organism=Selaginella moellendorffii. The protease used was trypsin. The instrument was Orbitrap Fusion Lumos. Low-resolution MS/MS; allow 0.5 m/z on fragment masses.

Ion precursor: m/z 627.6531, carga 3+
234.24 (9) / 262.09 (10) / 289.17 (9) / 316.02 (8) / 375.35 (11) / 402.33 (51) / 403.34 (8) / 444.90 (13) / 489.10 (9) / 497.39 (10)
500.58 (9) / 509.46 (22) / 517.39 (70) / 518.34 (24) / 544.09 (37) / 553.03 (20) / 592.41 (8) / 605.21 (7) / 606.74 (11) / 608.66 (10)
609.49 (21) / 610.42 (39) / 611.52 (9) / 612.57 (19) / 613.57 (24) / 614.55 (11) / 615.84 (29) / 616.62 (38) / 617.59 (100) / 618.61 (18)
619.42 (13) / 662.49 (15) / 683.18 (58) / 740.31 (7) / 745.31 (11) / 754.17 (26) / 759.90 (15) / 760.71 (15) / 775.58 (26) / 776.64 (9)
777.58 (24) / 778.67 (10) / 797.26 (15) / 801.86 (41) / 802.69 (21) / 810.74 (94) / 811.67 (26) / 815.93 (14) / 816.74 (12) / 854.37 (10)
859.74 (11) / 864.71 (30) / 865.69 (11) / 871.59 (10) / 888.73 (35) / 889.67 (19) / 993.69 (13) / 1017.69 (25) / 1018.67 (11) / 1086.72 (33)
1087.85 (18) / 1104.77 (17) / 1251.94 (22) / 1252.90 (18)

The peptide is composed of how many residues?
Peptide length = 16 residues.

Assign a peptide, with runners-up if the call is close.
{"NFLDGDLIESFLDLNR": "99%"}

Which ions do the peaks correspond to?
ion	m/z
a_2	234.24
y_2	289.17
y_5^2+	316.02
b_3	375.35
y_3	402.33
y_3 13C	403.34
b_8^2+	444.90
y_8^2+	497.39
b_9^2+	509.46
y_4	517.39
y_4 13C	518.34
b_10-H2O^2+	544.09
b_10^2+	553.03
y_10^2+	610.42
y_5-H2O	612.57
y_5-NH3	613.57
y_5-NH3 13C	614.55
b_11-H2O^2+	617.59
b_6	662.49
b_12^2+	683.18
b_13^2+	740.31
y_13^2+	754.17
b_7	775.58
b_7 13C	776.64
y_6	777.58
y_6 13C	778.67
b_14^2+	797.26
y_14^2+	810.74
b_15^2+	854.37
y_7	864.71
y_7 13C	865.69
b_8	888.73
b_8 13C	889.67
y_8	993.69
b_9	1017.69
b_9 13C	1018.67
b_10-H2O	1086.72
b_10-H2O 13C	1087.85
b_10	1104.77
b_11	1251.94
b_11 13C	1252.90

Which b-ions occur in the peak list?
b3, b6, b7, b8, b9, b10, b11, b12, b13, b14 and b15.